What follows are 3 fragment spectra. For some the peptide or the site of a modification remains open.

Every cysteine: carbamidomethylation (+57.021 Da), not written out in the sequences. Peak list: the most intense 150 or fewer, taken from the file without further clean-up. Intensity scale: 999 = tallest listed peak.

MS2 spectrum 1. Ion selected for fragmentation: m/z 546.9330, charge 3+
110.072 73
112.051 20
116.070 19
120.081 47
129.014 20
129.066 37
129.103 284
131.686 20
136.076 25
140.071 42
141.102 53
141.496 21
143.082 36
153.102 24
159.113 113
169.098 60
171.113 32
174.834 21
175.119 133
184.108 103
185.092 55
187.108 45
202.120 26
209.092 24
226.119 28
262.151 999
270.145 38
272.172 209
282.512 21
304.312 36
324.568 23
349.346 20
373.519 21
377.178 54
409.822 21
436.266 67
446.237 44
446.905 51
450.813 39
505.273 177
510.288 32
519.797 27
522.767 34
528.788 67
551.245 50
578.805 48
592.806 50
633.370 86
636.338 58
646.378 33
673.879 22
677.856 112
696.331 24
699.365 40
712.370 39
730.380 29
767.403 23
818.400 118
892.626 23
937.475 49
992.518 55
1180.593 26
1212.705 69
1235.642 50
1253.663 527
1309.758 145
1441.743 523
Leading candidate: VSTPIRS(+79.97)PTDKDSR (55%); else VST(+79.97)PIRSPTDKDSR (45%)
Protein's organism: Exaiptasia diaphana
Ion assignments under the best match: 159.113 [a2]; 169.098 [b2-H2O]; 175.119 [y1]; 187.108 [b2]; 262.151 [y2]; 270.145 [b3-H2O]; 377.178 [y3]; 505.273 [y4]; 578.805 [y10-H3PO4²⁺]; 677.856 [y12-H3PO4²⁺]; 818.400 [y7]; 1253.663 [y11-H3PO4]; 1441.743 [y13-H3PO4]

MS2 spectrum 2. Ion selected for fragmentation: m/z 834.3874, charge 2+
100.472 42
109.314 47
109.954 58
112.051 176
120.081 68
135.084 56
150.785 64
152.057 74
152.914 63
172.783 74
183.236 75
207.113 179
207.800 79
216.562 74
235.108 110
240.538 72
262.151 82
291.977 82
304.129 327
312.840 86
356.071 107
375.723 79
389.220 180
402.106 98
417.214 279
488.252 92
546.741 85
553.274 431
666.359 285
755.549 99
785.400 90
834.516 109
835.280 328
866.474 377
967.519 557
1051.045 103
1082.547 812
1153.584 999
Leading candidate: SFS(+79.97)LADTSLLSGFSR (90%); else S(+79.97)FSLADTSLLSGFSR (10%)
Modifications: phosphorylation on S3
Calculated monoisotopic mass: 1666.7604 Da
Protein's organism: Exaiptasia diaphana
Order not fixed by the main ion series: S1-F2, S8-L9, S11-F13, S14-R15
Ion assignments under the best match: 120.081 [imm(F)]; 207.113 [a2]; 235.108 [b2]; 262.151 [y2]; 304.129 [b3-H3PO4]; 402.106 [b3]; 417.214 [b4-H3PO4]; 488.252 [b5-H3PO4]; 553.274 [y5]; 666.359 [y6]; 785.400 [precursor-H3PO4²⁺]; 866.474 [y8]; 967.519 [y9]; 1082.547 [y10]; 1153.584 [y11]

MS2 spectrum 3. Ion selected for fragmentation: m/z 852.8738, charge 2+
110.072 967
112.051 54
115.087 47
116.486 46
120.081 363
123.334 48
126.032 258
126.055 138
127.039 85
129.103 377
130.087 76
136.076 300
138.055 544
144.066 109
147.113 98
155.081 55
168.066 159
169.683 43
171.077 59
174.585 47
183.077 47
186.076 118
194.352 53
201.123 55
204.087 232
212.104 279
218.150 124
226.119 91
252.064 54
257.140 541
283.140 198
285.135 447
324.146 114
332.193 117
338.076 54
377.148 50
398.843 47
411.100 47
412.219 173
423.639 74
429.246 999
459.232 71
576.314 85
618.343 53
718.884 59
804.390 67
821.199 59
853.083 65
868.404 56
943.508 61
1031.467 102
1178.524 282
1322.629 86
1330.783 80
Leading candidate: HFGYS(+79.97)LDSAAFPNAK (65%); else HFGYSLDS(+79.97)AAFPNAK (25%)
Protein's organism: Exaiptasia diaphana
Ion assignments under the best match: 110.072 [imm(H)]; 120.081 [imm(F)]; 129.103 [y1-H2O]; 130.087 [y1-NH3]; 136.076 [imm(Y)]; 147.113 [y1]; 201.123 [y2-NH3]; 212.104 [internal-PN]; 218.150 [y2]; 257.140 [a2]; 283.140 [internal-PNA]; 285.135 [b2]; 324.146 [b3-H2O]; 332.193 [y3]; 412.219 [y4-NH3]; 429.246 [y4]; 576.314 [y5]; 1031.467 [b10-H3PO4]; 1178.524 [b11-H3PO4]; 1322.629 [y13-H3PO4]

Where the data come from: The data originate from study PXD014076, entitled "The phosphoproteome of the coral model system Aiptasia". The biological source of the sample is Exaiptasia diaphana. The proteins underwent trypsin digestion. Processing: isotope clusters collapsed and converted to charge 1; other peaks left as measured.